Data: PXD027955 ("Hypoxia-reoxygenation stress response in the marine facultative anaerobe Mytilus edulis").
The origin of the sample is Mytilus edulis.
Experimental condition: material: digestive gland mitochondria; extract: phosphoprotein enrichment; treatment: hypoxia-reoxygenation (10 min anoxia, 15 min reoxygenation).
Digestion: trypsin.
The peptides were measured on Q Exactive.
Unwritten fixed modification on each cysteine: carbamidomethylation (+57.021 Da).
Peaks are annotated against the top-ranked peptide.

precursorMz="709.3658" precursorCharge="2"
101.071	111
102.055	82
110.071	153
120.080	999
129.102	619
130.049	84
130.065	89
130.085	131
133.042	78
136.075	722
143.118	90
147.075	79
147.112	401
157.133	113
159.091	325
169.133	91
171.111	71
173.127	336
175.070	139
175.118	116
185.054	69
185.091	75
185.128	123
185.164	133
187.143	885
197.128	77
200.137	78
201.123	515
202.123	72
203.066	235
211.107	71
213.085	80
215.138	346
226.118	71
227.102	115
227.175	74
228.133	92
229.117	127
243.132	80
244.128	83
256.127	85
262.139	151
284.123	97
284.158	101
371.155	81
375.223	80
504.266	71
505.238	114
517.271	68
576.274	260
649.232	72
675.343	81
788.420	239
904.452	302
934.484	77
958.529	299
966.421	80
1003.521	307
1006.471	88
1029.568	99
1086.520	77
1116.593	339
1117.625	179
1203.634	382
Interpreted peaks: 147.112 is y1, 262.139 is y2, 505.238 is y4, 576.274 is y5, 675.343 is y6, 788.420 is y7, 958.529 is y9, 1029.568 is y10, 1116.593 is y11, 203.066 is b2, 129.102 is y1-H2O, 130.085 is y1-NH3, 244.128 is y2-H2O, 185.054 is b2-H2O, 284.123 is b3-H2O, 371.155 is b4-H2O, 175.070 is a2, 228.133 is int. VAG, 159.091 is immonium W
Candidates, best first:
- DSVSAGILVAGWDK | 90%
Error: -5.5 ppm
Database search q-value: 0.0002
Observed mass: 1416.717 Da
Stretches of unproven order: D1-S2, G6-I7, G11-W12
Apparently also in the isolation window: TLSLVDSVVELDK (2+, m/z 709.39): 215.138 is b2, 375.223 is y3, 504.266 is y4, 904.452 is y8, 1003.521 is y9, 1203.634 is y11